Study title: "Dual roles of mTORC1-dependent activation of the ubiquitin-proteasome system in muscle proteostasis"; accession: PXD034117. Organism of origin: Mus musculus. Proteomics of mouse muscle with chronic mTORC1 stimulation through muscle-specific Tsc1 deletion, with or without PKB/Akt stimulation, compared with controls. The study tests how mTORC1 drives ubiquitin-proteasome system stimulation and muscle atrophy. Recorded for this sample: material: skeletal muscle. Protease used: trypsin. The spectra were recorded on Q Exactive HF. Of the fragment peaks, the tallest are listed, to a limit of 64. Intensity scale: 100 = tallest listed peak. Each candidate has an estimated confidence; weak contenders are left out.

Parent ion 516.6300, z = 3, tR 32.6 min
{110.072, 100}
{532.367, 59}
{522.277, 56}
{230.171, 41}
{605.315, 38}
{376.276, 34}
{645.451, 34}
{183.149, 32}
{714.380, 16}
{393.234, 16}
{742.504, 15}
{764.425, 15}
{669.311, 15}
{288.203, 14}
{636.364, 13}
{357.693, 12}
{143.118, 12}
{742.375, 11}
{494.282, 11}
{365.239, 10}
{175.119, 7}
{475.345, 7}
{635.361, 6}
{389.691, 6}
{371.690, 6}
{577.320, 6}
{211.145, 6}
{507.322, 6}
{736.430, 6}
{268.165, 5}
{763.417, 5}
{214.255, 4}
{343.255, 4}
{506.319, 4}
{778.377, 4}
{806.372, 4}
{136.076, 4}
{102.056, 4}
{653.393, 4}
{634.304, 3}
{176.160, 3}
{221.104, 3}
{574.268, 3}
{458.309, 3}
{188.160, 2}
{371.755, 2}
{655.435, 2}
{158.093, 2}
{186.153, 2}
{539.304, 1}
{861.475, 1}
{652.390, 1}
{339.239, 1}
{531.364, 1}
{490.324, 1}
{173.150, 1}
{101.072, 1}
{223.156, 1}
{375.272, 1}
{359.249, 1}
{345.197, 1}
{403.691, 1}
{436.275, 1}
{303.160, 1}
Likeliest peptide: [TMT6plex]-YEM[Oxidation]HPLGVK[TMT6plex]
P(correct): 99%
PTMs: a TMT 6/10/11-plex tag on the N-terminus, oxidation on M3 and a TMT 6/10/11-plex tag on K9
Calculated monoisotopic mass: 1546.8583 Da
Precursor mass error: +6.3 ppm
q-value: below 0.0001
From protein: D-beta-hydroxybutyrate dehydrogenase, mitochondrial (Bdh1, Q80XN0)
Organism: Mus musculus
Neutral mass: 1546.868 Da
Order not shown by the fragments: none
Annotation: 376.28 (y1+); 475.35 (y2+); 532.37 (y3+); 645.45 (y4+); 742.50 (y5+); 371.76 (y5++); 393.23 (b1+); 522.28 (b2+); 669.31 (b3+); 806.37 (b4+); 403.69 (b4++); 359.25 (y1-NH3+); 605.32 (b3-CH4SO+); 742.38 (b4-CH4SO+); 365.24 (a1+); 494.28 (a2+); 778.38 (a4+); 183.15 (int PL-CO); 211.15 (int PL); 268.17 (int PLG); 102.06 (immonium E); 110.07 (immonium H); 136.08 (immonium Y); 230.17 (intact tag)